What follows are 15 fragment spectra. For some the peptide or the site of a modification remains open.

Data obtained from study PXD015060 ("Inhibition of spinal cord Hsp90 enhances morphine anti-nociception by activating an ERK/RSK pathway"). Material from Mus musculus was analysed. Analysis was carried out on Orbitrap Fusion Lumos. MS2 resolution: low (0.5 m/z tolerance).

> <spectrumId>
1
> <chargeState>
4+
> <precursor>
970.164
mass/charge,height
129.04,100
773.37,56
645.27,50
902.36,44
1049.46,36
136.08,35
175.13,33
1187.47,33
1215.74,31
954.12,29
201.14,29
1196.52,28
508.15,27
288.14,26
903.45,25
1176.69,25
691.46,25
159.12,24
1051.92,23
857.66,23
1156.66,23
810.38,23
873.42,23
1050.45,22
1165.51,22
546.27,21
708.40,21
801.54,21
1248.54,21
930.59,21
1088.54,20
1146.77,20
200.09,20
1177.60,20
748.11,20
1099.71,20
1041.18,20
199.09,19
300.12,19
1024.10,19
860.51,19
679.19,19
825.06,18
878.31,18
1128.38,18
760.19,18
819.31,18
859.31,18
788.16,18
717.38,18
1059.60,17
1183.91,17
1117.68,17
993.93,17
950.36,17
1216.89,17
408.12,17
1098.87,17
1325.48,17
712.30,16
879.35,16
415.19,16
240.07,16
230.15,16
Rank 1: SAKDS[Phospho]DDEEEVVHVDRDHFM[Oxidation]DEFFEQVEEIR
Match probability: 60%
Other candidates: S[Phospho]AKDSDDEEEVVHVDRDHFM[Oxidation]DEFFEQVEEIR (40%)
Protein: Syntaxin-1B (Stx1b, P61264)
Fragment assignments, taking the likeliest candidate: 175.13: y1, 288.14: y2, 546.27: y4, 645.27: y5, 773.37: y6, 902.36: y7, 1049.46: y8, 1196.52: y9, 1325.48: y10, 993.93: y15^2, 159.12: b2, 1187.47: b11-H3PO4, 712.30: b13-H3PO4^2, 819.31: b15-H3PO4^2, 903.45: y7 M+1, 1050.45: y8 M+1

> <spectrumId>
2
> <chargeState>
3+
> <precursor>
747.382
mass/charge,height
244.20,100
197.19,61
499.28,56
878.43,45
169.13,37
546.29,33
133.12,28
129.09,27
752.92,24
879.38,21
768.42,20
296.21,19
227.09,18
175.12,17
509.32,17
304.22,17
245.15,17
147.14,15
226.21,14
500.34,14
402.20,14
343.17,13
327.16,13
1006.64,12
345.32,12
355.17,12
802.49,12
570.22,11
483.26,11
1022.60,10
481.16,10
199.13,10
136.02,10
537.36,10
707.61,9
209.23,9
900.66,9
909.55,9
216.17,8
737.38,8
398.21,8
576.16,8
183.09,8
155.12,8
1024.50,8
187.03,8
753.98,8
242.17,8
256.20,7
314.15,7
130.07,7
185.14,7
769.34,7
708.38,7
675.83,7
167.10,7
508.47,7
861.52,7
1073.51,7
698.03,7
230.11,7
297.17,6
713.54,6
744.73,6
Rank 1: DQVPVVPGSLKGQS[Phospho]PTAPGPTK
Match probability: 98%
Calculated mass: 2239.1250 Da | Protein: Microtubule-associated protein 6 (Map6, Q7TSJ2)
Fragment assignments: 147.14: y1, 345.32: y3, 402.20: y4, 499.28: y5, 570.22: y6, 768.42: y8, 244.20: b2, 343.17: b3, 129.09: y1-H2O, 230.11: y2-H2O, 327.16: y3-H2O, 1022.60: y11-H3PO4, 675.83: y14-H3PO4^2, 752.92: y16-H3PO4^2, 900.66: y19-H3PO4^2, 227.09: b2-NH3, 861.52: b9-H2O, 216.17: a2, 500.34: y5 M+1, 769.34: y8 M+1

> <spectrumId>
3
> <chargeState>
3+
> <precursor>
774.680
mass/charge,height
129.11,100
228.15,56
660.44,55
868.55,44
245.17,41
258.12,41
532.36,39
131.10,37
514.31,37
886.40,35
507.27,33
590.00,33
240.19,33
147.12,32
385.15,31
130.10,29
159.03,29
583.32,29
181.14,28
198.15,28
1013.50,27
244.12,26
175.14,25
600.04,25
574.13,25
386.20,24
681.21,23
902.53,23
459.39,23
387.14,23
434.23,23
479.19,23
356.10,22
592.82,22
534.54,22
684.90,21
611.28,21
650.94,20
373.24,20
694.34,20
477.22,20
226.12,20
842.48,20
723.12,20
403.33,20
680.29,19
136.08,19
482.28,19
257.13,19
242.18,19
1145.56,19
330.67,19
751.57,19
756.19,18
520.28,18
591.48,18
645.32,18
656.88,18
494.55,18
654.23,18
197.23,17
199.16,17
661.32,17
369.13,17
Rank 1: SAS[Phospho]QSS[Phospho]LDKLDQELKEQQK
Match probability: 70%
Other candidates: SAS[Phospho]QS[Phospho]SLDKLDQELKEQQK (10%); SASQS[Phospho]S[Phospho]LDKLDQELKEQQK (10%)
Protein: C-Jun-amino-terminal kinase-interacting protein 4 (Spag9, Q58A65)
Fragment assignments, taking the likeliest candidate: 147.12: y1, 403.33: y3, 532.36: y4, 660.44: y5, 330.67: y5^2, 902.53: y7, 1145.56: y9, 694.34: y11^2, 751.57: y12^2, 159.03: b2, 129.11: y1-H2O, 257.13: y2-H2O, 385.15: y3-H2O, 1013.50: y8-NH3, 842.48: y14-H3PO4^2, 228.15: b3-H3PO4, 356.10: b4-H3PO4, 131.10: a2, 661.32: y5 M+1

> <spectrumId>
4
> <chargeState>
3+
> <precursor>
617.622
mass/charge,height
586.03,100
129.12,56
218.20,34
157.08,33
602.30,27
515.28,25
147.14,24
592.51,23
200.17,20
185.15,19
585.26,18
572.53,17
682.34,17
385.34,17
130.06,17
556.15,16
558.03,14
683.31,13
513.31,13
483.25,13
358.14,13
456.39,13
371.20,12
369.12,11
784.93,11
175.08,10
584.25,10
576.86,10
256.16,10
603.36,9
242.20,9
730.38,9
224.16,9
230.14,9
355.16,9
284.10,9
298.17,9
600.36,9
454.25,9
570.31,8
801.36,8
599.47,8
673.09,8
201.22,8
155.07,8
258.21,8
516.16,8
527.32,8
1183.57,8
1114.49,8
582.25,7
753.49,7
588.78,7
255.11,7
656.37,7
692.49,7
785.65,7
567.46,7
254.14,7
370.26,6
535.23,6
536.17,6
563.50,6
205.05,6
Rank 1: SPGEAKS[Phospho]PSEAKSPAEAK
Match probability: 99%
Calculated mass: 1849.8459 Da | Protein: Neurofilament heavy polypeptide (Nefh, P19246)
Fragment assignments: 147.14: y1, 218.20: y2, 515.28: y5, 258.21: y5^2, 602.30: y6, 730.38: y7, 801.36: y8, 1114.49: y11, 558.03: y11^2, 588.78: y17^3, 185.15: b2, 242.20: b3, 371.20: b4, 570.31: b6, 129.12: y1-H2O, 200.17: y2-H2O, 1183.57: y12-H3PO4, 592.51: y12-H3PO4^2, 656.37: y13-H3PO4^2, 784.93: y16-H3PO4^2, 224.16: b3-H2O, 157.08: a2, 369.12: b7^2 or b8-H3PO4^2, 516.16: y5 M+1, 603.36: y6 M+1

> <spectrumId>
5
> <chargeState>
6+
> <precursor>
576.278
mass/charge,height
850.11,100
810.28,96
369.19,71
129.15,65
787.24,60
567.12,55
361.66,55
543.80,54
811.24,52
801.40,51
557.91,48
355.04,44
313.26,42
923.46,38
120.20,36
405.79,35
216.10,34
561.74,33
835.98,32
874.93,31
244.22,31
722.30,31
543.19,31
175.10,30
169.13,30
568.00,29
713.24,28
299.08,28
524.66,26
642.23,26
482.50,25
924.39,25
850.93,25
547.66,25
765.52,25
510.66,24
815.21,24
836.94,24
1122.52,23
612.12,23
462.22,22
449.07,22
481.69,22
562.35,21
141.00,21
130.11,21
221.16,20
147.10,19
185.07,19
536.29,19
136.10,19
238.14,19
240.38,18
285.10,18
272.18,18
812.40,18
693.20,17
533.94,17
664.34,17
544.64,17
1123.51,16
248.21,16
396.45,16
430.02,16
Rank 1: RRS[Phospho]LEPSENVHGAGGAFPASQTPSKPASADGHR at M+1
Match probability: 95%
Calculated mass: 3450.6178 Da | Protein: Proto-oncogene tyrosine-protein kinase Src (Src, P05480)
Fragment assignments: 175.10: y1, 369.19: y3, 185.07: y3^2, 642.23: y6, 713.24: y7, 810.28: y8, 405.79: y8^2, 1122.52: y11, 561.74: y11^2, 536.29: y16^3, 313.26: b2, 722.30: b5, 850.11: b16^2, 567.12: b16^3, 923.46: b17^2, 462.22: b3-H2O, 248.21: b4-H3PO4^2, 765.52: b15-H3PO4^2, 874.93: b17-H3PO4^2, 129.15: a1, 285.10: a2, 361.66: b5^2 or b6-H3PO4^2, 801.40: b6-H2O or b16-H3PO4^2, 120.20: imm F, 811.24: y8 M+1, 1123.51: y11 M+1

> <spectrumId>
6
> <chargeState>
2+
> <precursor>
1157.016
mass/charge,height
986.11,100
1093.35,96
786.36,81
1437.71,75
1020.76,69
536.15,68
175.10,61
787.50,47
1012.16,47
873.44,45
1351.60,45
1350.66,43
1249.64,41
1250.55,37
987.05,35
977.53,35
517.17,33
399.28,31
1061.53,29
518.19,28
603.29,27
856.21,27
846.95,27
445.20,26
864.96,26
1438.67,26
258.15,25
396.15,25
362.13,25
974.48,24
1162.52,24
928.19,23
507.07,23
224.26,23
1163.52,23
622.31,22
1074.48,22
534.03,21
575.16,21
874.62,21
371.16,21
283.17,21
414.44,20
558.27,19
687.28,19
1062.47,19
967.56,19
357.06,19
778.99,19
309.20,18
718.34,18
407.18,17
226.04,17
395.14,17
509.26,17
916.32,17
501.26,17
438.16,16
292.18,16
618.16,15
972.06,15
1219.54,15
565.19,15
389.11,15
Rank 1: unassigned

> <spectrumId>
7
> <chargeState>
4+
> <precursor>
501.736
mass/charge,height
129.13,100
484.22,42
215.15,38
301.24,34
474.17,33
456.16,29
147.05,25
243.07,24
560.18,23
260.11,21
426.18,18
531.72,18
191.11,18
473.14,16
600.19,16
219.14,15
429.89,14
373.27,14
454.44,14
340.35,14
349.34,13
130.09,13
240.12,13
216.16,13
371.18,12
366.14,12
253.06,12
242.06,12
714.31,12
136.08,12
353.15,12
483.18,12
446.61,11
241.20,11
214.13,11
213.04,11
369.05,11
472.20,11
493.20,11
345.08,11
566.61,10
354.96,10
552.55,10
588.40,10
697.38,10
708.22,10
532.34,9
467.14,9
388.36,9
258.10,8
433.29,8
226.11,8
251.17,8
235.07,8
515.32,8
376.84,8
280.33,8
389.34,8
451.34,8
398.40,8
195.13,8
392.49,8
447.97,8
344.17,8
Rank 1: SKEEQELHDIHST[Phospho]RSK
Match probability: 35%
Other candidates: SKEEQELHDIHSTRS[Phospho]K (35%); SKEEQELHDIHS[Phospho]TRSK (30%)
Protein: Neuronal membrane glycoprotein M6-a (Gpm6a, P35802)
Fragment assignments, taking the likeliest candidate: 147.05: y1, 345.08: b3, 474.17: b4, 129.13: y1-H2O, 560.18: y5-H3PO4, 697.38: y6-H3PO4, 456.16: b4-H2O

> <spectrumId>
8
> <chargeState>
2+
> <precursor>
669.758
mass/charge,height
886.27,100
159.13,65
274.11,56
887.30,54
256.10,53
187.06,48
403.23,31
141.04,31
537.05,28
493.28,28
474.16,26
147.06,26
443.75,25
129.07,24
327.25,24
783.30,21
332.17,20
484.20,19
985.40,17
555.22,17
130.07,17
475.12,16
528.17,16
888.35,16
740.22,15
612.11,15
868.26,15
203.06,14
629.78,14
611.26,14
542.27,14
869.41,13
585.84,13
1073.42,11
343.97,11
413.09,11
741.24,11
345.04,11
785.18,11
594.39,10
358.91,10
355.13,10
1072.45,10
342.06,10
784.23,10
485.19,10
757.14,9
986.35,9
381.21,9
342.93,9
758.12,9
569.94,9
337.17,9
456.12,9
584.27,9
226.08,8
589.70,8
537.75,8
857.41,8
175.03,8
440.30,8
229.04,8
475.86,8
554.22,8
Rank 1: ADS[Phospho]VCDGHAAGQK
Match probability: 90%
Calculated mass: 1337.5071 Da | Protein: Breast carcinoma-amplified sequence 1 homolog (Bcas1, Q80YN3)
Fragment assignments: 147.06: y1, 332.17: y3, 403.23: y4, 474.16: y5, 611.26: y6, 783.30: y8, 886.27: y9, 443.75: y9^2, 985.40: y10, 493.28: y10^2, 187.06: b2, 129.07: y1-H2O, 456.12: y5-H2O, 256.10: b3-H3PO4, 355.13: b4-H3PO4, 159.13: a2, 528.17: a5 or y11-H3PO4^2, 784.23: y8 M+1, 887.30: y9 M+1, 986.35: y10 M+1

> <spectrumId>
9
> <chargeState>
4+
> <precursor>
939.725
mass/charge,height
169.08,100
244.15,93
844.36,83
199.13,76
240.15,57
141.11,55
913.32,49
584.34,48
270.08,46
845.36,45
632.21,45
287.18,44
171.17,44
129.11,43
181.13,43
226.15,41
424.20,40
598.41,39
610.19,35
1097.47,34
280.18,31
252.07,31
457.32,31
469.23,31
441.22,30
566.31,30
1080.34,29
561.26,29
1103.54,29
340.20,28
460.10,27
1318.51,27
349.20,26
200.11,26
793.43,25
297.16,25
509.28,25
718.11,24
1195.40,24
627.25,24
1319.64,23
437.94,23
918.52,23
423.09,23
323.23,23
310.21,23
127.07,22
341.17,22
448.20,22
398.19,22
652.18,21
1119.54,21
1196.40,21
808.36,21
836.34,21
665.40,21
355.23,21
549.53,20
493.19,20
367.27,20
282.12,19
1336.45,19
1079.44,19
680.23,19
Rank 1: unassigned

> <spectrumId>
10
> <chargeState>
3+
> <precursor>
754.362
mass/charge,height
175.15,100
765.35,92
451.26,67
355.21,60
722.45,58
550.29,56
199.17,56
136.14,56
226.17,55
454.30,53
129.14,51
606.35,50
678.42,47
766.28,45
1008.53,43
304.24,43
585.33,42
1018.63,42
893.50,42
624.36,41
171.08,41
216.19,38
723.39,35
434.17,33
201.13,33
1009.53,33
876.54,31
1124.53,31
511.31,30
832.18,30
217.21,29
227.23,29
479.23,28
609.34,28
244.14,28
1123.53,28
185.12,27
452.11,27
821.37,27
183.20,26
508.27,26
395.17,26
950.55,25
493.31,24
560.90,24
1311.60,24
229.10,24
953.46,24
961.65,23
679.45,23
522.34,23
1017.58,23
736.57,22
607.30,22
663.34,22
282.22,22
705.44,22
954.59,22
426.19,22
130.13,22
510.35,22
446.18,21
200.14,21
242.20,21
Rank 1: KT[Phospho]SLVIVESTDDQSQVFER
Match probability: 50%
Other candidates: KTS[Phospho]LVIVESTDDQSQVFER (45%)
Protein: Ankyrin-2 (Ank2, Q8C8R3)
Fragment assignments, taking the likeliest candidate: 175.15: y1, 304.24: y2, 451.26: y3, 226.17: y3^2, 550.29: y4, 678.42: y5, 765.35: y6, 893.50: y7, 1008.53: y8, 1123.53: y9, 1311.60: y11, 876.54: y15^2, 199.17: b3^2, 609.34: b5, 722.45: b6, 821.37: b7, 950.55: b8, 493.31: b4-NH3, 624.36: b6-H3PO4, 705.44: b6-NH3, 560.90: b10-H2O^2, 282.22: a2, 510.35: b4 or b9-H2O^2, 452.11: y3 M+1, 679.45: y5 M+1, 723.39: b6 M+1, 766.28: y6 M+1, 1009.53: y8 M+1

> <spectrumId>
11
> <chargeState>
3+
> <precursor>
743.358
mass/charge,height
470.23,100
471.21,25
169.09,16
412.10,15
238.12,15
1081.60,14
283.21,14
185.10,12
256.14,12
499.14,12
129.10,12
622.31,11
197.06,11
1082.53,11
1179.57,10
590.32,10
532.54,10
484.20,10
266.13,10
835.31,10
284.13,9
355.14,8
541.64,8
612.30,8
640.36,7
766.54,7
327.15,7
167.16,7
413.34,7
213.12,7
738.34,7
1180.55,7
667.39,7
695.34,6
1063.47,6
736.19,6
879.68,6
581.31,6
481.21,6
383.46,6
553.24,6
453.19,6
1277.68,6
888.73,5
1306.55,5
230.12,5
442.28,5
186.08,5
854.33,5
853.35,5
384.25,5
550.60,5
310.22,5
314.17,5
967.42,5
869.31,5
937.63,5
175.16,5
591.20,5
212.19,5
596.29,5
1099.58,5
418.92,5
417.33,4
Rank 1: VPSAPGQESPVPDTKST[Phospho]PPTR
Match probability: 80%
Other candidates: VPSAPGQESPVPDTKS[Phospho]TPPTR (15%)
Protein: Microtubule-associated protein 1A (Map1a, Q9QYR6)
Fragment assignments, taking the likeliest candidate: 175.16: y1, 470.23: y4, 484.20: y8^2, 1179.57: y10, 590.32: y10^2, 937.63: y17^2, 197.06: b2, 355.14: b4, 853.35: b9, 553.24: y5-H3PO4, 640.36: y6-H3PO4, 1081.60: y10-H3PO4, 581.31: y10-H2O^2, 1277.68: y12-H3PO4, 266.13: b3-H2O, 835.31: b9-H2O, 622.31: b13-H2O^2, 169.09: a2, 256.14: a3, 327.15: a4, 481.21: a6, 471.21: y4 M+1

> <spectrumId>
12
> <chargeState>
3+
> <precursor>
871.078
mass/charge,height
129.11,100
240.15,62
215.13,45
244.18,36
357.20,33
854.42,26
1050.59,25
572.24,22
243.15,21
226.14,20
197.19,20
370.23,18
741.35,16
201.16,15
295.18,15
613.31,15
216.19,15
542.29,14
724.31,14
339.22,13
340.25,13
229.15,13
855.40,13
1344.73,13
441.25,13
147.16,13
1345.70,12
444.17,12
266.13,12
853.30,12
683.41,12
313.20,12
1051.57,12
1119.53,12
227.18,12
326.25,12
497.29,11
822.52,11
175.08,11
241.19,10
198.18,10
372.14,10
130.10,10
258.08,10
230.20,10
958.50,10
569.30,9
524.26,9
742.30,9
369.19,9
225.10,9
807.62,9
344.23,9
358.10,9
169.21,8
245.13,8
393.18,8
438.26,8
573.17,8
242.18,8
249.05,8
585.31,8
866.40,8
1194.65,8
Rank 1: ELEKPMQSKPQS[Phospho]PVIQATAGS[Phospho]PK
Match probability: 70%
Other candidates: ELEKPMQS[Phospho]KPQSPVIQATAGS[Phospho]PK (25%)
Protein: Brefeldin A-inhibited guanine nucleotide-exchange protein 2 (Arfgef2, A2A5R2)
Fragment assignments, taking the likeliest candidate: 147.16: y1, 244.18: y2, 243.15: b2, 372.14: b3, 129.11: y1-H2O, 313.20: y3-H3PO4, 393.18: y3-H2O, 370.23: y4-H3PO4, 441.25: y5-H3PO4, 542.29: y6-H3PO4, 613.31: y7-H3PO4, 741.35: y8-H3PO4, 854.42: y9-H3PO4, 1050.59: y11-H3PO4, 225.10: b2-H2O, 683.41: b12-H3PO4^2, 215.13: a2, 344.23: a3, 569.30: a5, 742.30: y8-H3PO4 M+1, 855.40: y9-H3PO4 M+1

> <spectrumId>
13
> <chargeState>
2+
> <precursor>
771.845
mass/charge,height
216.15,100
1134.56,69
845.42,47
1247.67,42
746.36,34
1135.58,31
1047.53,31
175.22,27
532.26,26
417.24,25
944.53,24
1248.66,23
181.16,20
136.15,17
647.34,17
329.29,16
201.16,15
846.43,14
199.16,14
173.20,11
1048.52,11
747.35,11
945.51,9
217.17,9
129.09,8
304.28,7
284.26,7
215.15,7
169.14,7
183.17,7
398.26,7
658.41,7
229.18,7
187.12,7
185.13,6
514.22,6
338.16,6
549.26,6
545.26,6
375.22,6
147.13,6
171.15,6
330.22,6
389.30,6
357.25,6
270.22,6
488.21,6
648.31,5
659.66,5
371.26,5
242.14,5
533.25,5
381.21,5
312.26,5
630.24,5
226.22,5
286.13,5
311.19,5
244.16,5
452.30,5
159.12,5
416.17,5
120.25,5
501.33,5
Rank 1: SQLS[Phospho]CVVVDDIER
Match probability: 80%
Other candidates: S[Phospho]QLSCVVVDDIER (20%)
Protein: Vesicle-fusing ATPase (Nsf, P46460)
Fragment assignments, taking the likeliest candidate: 175.22: y1, 304.28: y2, 417.24: y3, 532.26: y4, 647.34: y5, 746.36: y6, 845.42: y7, 944.53: y8, 1047.53: y9, 216.15: b2, 329.29: b3, 286.13: y2-H2O, 514.22: y4-H2O, 630.24: y5-NH3, 199.16: b2-NH3, 311.19: b3-H2O, 312.26: b3-NH3, 398.26: b4-H3PO4, 501.33: b5-H3PO4, 533.25: y4 M+1, 648.31: y5 M+1, 747.35: y6 M+1, 846.43: y7 M+1, 945.51: y8 M+1, 1048.52: y9 M+1

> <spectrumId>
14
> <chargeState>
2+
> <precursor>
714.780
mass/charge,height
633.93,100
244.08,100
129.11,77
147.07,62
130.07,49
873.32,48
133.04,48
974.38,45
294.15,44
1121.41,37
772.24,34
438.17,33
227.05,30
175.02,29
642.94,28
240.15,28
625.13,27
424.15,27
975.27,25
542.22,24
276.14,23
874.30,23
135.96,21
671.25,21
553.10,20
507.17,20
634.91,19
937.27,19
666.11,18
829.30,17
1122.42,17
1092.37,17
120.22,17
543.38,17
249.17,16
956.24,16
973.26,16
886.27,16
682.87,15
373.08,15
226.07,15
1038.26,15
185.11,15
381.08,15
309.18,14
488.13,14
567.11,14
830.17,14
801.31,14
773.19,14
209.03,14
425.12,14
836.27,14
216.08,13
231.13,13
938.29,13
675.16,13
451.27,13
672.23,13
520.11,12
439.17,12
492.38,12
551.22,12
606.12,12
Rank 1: RM[Oxidation]S[Phospho]DEFEGSFK
Match probability: 99%
Calculated mass: 1427.5428 Da | Protein: Bcl2-associated agonist of cell death (Bad, Q61337)
Fragment assignments: 147.07: y1, 294.15: y2, 381.08: y3, 438.17: y4, 567.11: y5, 373.08: b3-H3PO4, 488.13: b4-H3PO4, 309.18: b5-H3PO4^2, 973.26: b7-H2O, 129.11: a1, 276.14: a2 or y2-H2O, 120.22: imm F, 439.17: y4 M+1

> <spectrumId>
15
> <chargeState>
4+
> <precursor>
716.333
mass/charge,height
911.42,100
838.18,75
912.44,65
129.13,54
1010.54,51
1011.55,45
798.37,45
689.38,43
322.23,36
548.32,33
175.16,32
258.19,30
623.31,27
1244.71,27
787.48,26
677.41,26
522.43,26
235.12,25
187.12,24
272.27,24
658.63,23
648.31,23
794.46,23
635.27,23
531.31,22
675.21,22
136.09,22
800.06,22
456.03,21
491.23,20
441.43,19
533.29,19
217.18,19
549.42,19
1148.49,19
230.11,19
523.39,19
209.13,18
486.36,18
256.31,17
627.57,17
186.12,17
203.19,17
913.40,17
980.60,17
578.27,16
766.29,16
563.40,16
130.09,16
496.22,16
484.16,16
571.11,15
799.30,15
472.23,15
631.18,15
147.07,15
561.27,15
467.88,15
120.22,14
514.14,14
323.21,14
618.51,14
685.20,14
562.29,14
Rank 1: KKNVTESS[Phospho]SFSGGDNPHVLYSPEFR
Match probability: 45%
Other candidates: KKNVTESSS[Phospho]FSGGDNPHVLYSPEFR (30%); KKNVTES[Phospho]SSFSGGDNPHVLYSPEFR (15%); KKNVT[Phospho]ESSSFSGGDNPHVLYSPEFR (5%)
Protein: Myelin-associated glycoprotein (Mag, P20917)
Fragment assignments, taking the likeliest candidate: 175.16: y1, 322.23: y2, 548.32: y4, 635.27: y5, 798.37: y6, 1010.54: y8, 1244.71: y10, 794.46: y14^2, 838.18: y15^2, 129.13: b2^2, 186.12: b3^2, 787.48: b7, 531.31: y4-NH3, 472.23: b9-H3PO4^2, 689.38: b19^3 or y19-H3PO4^3, 911.42: y7 or y16^2, 136.09: imm Y, 799.30: y6 M+1